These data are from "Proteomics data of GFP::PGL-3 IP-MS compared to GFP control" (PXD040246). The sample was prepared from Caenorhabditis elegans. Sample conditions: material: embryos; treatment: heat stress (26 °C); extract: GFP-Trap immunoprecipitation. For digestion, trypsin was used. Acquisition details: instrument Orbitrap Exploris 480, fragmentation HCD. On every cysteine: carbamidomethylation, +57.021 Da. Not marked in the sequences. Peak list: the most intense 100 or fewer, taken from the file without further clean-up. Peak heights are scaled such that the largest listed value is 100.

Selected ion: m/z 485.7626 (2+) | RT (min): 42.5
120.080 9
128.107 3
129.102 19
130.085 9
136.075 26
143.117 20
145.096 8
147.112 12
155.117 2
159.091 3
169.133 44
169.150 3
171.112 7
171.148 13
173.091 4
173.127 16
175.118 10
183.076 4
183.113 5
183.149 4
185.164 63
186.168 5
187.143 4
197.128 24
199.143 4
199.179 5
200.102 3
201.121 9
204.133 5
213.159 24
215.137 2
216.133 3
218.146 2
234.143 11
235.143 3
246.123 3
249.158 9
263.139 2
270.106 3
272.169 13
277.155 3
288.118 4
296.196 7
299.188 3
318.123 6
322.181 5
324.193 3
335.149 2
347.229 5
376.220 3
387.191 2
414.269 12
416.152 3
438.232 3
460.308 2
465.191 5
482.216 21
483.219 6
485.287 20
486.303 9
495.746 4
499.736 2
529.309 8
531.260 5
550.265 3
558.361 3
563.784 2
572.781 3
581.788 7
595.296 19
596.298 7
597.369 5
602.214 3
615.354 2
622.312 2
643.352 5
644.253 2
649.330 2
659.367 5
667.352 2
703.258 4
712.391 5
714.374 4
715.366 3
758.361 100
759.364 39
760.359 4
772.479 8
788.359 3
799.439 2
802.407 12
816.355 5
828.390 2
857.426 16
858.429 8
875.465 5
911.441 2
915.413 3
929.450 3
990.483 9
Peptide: IVYLFCR
Assignment confidence: secure
Calculated monoisotopic mass: 969.5106 Da
Explained intensity: 42%
Bond coverage: 6 of 6
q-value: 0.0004
Source protein: Exportin-T (xpo-3, W6RQY2)
Location: 544-550
Residues whose order the peaks leave open: none
Explained peaks:
ion	m/z
immonium F	120.080
immonium Y	136.075
y1	175.118
a2	185.164
a2 isotope	186.168
b2	213.159
y2-NH3	318.123
y2	335.149
b3	376.220
y3-NH3	465.191
y3	482.216
y3 isotope	483.219
y4	595.296
y4 isotope	596.298
y5	758.361
y5 isotope	759.364
y6	857.426
y6 isotope	858.429